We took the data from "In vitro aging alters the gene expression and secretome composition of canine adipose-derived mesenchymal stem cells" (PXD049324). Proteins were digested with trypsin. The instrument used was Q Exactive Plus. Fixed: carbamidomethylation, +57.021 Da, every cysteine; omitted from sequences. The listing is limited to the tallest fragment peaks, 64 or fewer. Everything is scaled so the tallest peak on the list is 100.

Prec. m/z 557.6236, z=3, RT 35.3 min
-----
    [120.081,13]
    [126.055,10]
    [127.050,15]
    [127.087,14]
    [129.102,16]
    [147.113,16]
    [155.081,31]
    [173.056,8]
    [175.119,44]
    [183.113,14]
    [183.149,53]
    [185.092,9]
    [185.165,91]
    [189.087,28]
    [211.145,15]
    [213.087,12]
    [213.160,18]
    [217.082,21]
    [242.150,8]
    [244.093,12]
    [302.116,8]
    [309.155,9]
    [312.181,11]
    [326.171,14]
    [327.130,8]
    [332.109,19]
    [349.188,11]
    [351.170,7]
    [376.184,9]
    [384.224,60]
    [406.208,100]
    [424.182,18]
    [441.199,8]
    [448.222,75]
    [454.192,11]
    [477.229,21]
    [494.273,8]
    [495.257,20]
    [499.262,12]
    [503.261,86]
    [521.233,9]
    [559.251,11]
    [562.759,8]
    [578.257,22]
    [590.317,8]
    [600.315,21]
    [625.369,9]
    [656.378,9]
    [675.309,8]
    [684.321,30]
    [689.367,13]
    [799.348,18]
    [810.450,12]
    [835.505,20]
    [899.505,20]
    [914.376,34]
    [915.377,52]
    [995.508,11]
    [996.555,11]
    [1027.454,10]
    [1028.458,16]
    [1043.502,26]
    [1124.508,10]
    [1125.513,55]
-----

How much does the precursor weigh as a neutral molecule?
M = (m/z − 1.00728) × 3 = 1669.849 Da.

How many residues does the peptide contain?
The peptide is 17 residues long.

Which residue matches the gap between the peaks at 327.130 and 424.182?
Measured gap 97.052 versus residue mass 97.053: a match to proline (P).

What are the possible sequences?
GDPGPPGPPPIIQPGM[Oxidation]K
Match probability: 99%
Close rivals: n/a

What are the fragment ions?
129.102 -> y1-H2O, 147.113 -> y1, 173.056 -> b2, 327.130 -> b4, 351.170 -> y3, 384.224 -> y4-CH4SO, 424.182 -> b5, 448.222 -> y4, 521.233 -> b6, 559.251 -> y5-NH3, 578.257 -> b7, 625.369 -> y6-CH4SO, 675.309 -> b8, 689.367 -> y6, 835.505 -> y8-CH4SO, 899.505 -> y8, 996.555 -> y9
Likely interfering peptide: LVSEDPIDDGEWHR (3+), giving 175.119 -> y1, 213.160 -> b2, 684.321 -> y5, 799.348 -> y6, 914.376 -> y7, 1027.454 -> y8, 1124.508 -> y9